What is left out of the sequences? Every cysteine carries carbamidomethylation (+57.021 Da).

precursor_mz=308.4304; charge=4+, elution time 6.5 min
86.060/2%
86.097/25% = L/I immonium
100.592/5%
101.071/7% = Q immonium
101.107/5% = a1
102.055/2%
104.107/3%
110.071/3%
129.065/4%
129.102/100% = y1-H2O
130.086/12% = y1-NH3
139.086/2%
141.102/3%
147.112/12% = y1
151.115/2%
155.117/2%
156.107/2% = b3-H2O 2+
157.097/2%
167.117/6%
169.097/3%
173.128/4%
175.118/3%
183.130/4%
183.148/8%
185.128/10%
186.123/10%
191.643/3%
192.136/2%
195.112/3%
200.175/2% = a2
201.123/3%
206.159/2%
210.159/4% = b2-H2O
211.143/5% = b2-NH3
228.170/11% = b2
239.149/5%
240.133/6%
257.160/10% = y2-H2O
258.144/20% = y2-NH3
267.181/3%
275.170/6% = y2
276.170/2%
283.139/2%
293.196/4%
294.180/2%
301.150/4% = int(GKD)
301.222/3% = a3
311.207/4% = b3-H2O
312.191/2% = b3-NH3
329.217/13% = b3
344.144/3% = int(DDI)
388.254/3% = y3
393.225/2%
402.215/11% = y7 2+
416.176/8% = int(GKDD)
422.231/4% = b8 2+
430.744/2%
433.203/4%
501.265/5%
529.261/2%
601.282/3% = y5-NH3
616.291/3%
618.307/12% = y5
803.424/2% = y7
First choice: KVTVGKDDIQK, very strong
Chemical formula: C53H95N15O18 | Calculated monoisotopic mass: 1229.6980 Da | Error: -4.4 ppm | Backbone bonds with an ion: 7 of 10 | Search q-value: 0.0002 | Protein match: Myosin-11 (Myh11, O08638) | Taxon: Mus musculus | Precursor neutral mass: 1229.692 Da

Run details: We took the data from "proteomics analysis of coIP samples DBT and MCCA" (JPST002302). In terms of species, the sample is from Mus musculus. The enzyme used for digestion was trypsin. Recorded with HCD fragmentation (instrument: Q Exactive).